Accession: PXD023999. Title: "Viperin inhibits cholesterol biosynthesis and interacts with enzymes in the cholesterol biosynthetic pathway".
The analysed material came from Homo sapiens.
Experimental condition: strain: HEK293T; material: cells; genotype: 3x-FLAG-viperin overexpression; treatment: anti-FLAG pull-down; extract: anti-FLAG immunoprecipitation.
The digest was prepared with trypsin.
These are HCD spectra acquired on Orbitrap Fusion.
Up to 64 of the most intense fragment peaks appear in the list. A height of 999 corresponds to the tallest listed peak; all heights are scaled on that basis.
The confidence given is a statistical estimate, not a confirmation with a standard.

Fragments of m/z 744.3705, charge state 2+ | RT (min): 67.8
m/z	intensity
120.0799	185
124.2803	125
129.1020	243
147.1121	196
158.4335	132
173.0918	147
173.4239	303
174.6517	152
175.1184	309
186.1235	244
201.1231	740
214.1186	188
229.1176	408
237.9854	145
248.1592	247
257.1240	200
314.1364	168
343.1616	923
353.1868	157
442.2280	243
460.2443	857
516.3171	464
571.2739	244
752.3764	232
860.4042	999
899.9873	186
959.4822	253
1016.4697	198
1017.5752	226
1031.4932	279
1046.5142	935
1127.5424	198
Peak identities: y1-H2O 129.1020 | y1 147.1121 | int NV-CO 186.1235 | a2 201.1231 | int NV 214.1186 | b2 229.1176 | y2 248.1592 | int QQ 257.1240 | int PDT 314.1364 | b3 343.1616 | b4 442.2280 | y4 460.2443 | y5-NH3 571.2739 | y8 860.4042 | y9 959.4822 | y10 1046.5142
Top hit: DINVSVGSQQPDTK
Estimated probability: 99%
Modifications: none | Molecular formula: C61H102N18O25 | Mass error: +0.1 ppm | Intensity explained: 67% | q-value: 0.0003 | Protein: Lipopolysaccharide-responsive and beige-like anchor protein (LRBA, P50851) | Residues: 964-977